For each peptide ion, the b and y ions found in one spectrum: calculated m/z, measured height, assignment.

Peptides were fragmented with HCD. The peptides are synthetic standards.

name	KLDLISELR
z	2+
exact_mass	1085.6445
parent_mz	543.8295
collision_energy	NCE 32
• [175.119, 8] y1
• [242.186, 8] b2
• [288.203, 26] y2
• [357.213, 10] b3
• [417.246, 3] y3
• [470.297, 5] b4
• [504.278, 27] y4
• [583.381, 4] b5
• [617.362, 31] y5
• [730.446, 36] y6
• [799.456, 5] b7
• [845.473, 100] y7
• [912.540, 1] b8
• [958.557, 61] y8

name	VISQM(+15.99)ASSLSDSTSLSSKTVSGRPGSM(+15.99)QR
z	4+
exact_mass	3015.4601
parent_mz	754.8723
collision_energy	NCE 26
• [213.160, 50] b2
• [300.192, 6] b3
• [428.250, 6] b4
• [565.293, 6] y16^3
• [575.286, 12] b5
• [596.299, 12] y11^2
• [660.346, 6] y12^2
• [666.329, 12] y19^3
• [695.339, 44] y20^3
• [703.862, 12] y13^2
• [733.034, 38] y21^3
• [733.355, 50] b7
• [747.378, 31] y14^2
• [762.045, 38] y22^3
• [791.055, 94] y23^3
• [803.920, 12] y15^2
• [814.734, 75] y24^3
• [847.436, 25] y16^2
• [863.746, 94] y25^3
• [897.960, 25] y17^2
• [906.432, 19] y26^3
• [935.443, 100] y27^3
• [941.476, 19] y18^2
• [998.989, 19] y19^2
• [1042.505, 50] y20^2
• [1099.047, 19] y21^2
• [1142.563, 19] y22^2
• [1186.080, 12] y23^2
• [1221.598, 12] y24^2
• [1222.562, 6] b12

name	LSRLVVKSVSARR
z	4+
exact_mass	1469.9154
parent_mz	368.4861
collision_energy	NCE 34
• [175.119, 65] y1
• [201.123, 4] b2
• [201.632, 1] y3^2
• [235.658, 1] b4^2
• [245.148, 3] y4^2
• [268.500, 2] y7^3
• [285.192, 3] b5^2
• [294.682, 10] y5^2
• [338.198, 72] y6^2
• [357.224, 24] b3
• [372.240, 1] y10^3
• [402.246, 64] y7^2
• [424.274, 4] y11^3
• [451.780, 31] y8^2
• [453.284, 100] y12^3
• [470.309, 17] b4
• [489.289, 11] y4
• [501.314, 7] y9^2
• [557.856, 10] y10^2
• [569.377, 31] b5
• [588.358, 4] y5
• [668.445, 7] b6
• [675.390, 8] y6

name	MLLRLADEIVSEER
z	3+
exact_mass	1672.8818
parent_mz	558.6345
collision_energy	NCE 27
• [175.119, 3] y1
• [245.132, 8] b2
• [260.622, 1] y4^2
• [304.162, 11] y2
• [310.156, 13] y5^2
• [407.236, 4] b7^2
• [433.204, 11] y3
• [471.758, 17] b8^2
• [520.236, 100] y4
• [528.299, 5] b9^2
• [619.305, 98] y5
• [658.844, 4] y11^2
• [715.386, 43] y12^2
• [732.389, 11] y6
• [771.928, 22] y13^2
• [813.465, 12] b7
• [861.431, 3] y7
• [942.508, 85] b8
• [976.458, 1] y8
• [1055.592, 36] b9
• [1154.660, 1] b10

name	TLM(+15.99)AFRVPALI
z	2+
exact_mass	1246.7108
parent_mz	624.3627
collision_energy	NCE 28
• [132.102, 34] y1
• [215.139, 49] b2
• [245.186, 74] y2
• [413.276, 84] y4
• [502.273, 80] b9^2
• [517.297, 35] y9^2
• [558.815, 59] b10^2
• [815.514, 34] y7
• [835.449, 70] b7
• [886.551, 74] y8
• [1003.539, 89] b9
• [1033.586, 100] y9
• [1116.623, 46] b10

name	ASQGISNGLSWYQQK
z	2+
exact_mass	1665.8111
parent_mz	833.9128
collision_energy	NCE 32
• [147.113, 13] y1
• [159.076, 9] b2
• [275.171, 24] y2
• [287.135, 8] b3
• [344.156, 81] b4
• [403.230, 30] y3
• [457.241, 13] b5
• [544.273, 4] b6
• [566.293, 73] y4
• [658.315, 2] b7
• [715.337, 5] b8
• [752.373, 41] y5
• [828.421, 2] b9
• [839.405, 76] y6
• [952.489, 13] y7
• [1009.510, 43] y8
• [1123.553, 29] y9
• [1210.585, 100] y10
• [1264.596, 2] b12
• [1323.669, 9] y11
• [1380.691, 27] y12

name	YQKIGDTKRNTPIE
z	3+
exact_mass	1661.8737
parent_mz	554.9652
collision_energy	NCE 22
• [148.060, 30] y1
• [261.145, 2] y2
• [292.129, 34] b2
• [358.197, 8] y3
• [420.224, 2] b3
• [459.245, 2] y4
• [467.753, 1] b8^2
• [479.769, 100] y8^2
• [533.308, 4] b4
• [537.283, 1] y9^2
• [565.794, 10] y10^2
• [602.825, 1] b10^2
• [622.336, 20] y11^2
• [653.349, 8] b11^2
• [686.383, 69] y12^2
• [705.357, 26] b6
• [729.389, 1] y6
• [750.412, 8] y13^2
• [758.418, 33] b13^2

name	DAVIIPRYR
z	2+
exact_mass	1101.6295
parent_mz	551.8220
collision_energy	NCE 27
• [175.119, 10] y1
• [187.071, 12] b2
• [286.140, 35] b3
• [296.172, 6] y4^2
• [338.182, 4] y2
• [352.714, 6] y5^2
• [399.224, 25] b4
• [409.256, 12] y6^2
• [458.790, 12] y7^2
• [494.309, 100] y8^2
• [512.308, 5] b5
• [591.336, 37] y4
• [704.420, 15] y5
• [765.462, 2] b7
• [817.504, 15] y6
• [916.573, 2] y7
• [928.525, 6] b8

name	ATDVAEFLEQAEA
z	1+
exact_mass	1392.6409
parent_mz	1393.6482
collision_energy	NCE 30
• [219.098, 10] y2
• [288.119, 37] b3
• [418.193, 16] y4
• [458.225, 27] b5
• [587.267, 81] b6
• [734.336, 100] b7
• [847.420, 61] b8
• [976.462, 40] b9
• [1104.521, 13] b10
• [1175.558, 28] b11

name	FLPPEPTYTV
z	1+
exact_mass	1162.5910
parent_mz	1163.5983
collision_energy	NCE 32
• [261.160, 3] b2
• [382.197, 2] y3
• [580.298, 18] y5
• [806.393, 5] y7
• [903.446, 100] y8
• [945.472, 2] b8
• [1046.519, 1] b9

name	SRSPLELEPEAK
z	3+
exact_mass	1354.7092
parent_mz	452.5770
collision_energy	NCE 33
• [147.113, 7] y1
• [166.090, 1] b3^2
• [214.616, 6] b4^2
• [218.150, 41] y2
• [222.626, 9] y4^2
• [244.140, 8] b2
• [271.158, 2] b5^2
• [331.172, 40] b3
• [335.680, 5] b6^2
• [347.193, 6] y3
• [392.222, 2] b7^2
• [428.225, 5] b4
• [444.245, 100] y4
• [541.309, 49] b5
• [573.288, 14] y5
• [670.352, 67] b6
• [686.372, 19] y6
• [783.436, 14] b7
• [815.415, 10] y7
• [912.479, 2] b8

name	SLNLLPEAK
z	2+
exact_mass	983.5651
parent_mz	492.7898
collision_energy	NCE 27
• [147.113, 2] y1
• [201.123, 41] b2
• [218.150, 13] y2
• [315.166, 25] b3
• [347.193, 2] y3
• [392.732, 5] y7^2
• [428.250, 13] b4
• [444.245, 85] y4
• [449.274, 2] y8^2
• [541.334, 3] b5
• [557.329, 48] y5
• [670.413, 29] y6
• [767.430, 13] b7
• [784.456, 100] y7